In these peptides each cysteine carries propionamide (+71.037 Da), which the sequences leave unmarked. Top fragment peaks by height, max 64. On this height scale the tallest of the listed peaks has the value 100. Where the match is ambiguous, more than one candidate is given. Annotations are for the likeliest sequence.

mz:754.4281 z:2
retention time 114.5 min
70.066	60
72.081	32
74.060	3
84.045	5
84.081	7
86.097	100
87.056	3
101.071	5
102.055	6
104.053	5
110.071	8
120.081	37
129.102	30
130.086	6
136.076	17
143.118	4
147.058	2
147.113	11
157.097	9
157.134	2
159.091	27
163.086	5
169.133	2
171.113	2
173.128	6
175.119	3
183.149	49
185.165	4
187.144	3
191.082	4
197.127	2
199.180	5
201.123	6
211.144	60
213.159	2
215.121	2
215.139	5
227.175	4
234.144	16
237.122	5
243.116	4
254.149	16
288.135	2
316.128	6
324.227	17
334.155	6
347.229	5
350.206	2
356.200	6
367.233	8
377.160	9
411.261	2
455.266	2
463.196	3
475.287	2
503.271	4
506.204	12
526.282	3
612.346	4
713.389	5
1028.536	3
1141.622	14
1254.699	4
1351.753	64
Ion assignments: 70.066 imm. P, 74.060 imm. T, 84.045 imm. Q-NH3, 84.081 imm. K-NH3, 86.097 imm. L/I, 101.071 imm. Q, 110.071 imm. H, 129.102 a(1), 130.086 y(1)-NH3, 147.113 y(1), 157.097 b(1), 173.128 internal LS-CO, 183.149 internal PL-CO, 187.144 internal LT-CO, 197.127 internal LT-H2O, 199.180 internal LL-CO, 201.123 internal LS, 211.144 internal PL, 215.139 internal LT, 227.175 internal LL, 234.144 y(2), 254.149 b(2), 324.227 internal PLL, 347.229 y(3), 367.233 b(3), 411.261 internal PLLS, 475.287 y(4), 612.346 y(5), 713.389 y(6), 1028.536 y(9), 1141.622 y(10), 1254.699 y(11), 1351.753 y(12)
Candidates: {"(carb)-IPLLSDLTHQISK": 0.80}
Neutral mass: 1506.842 Da

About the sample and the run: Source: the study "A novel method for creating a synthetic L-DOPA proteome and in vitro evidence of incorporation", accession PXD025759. The sample material stems from Homo sapiens. Sample details: strain: SH-SY5Y; material: cell lysate tryptic digest (pooled, untreated cells); treatment: none (unconverted control digest); dose: none. Digestion: trypsin. The instrument in this experiment was Q Exactive.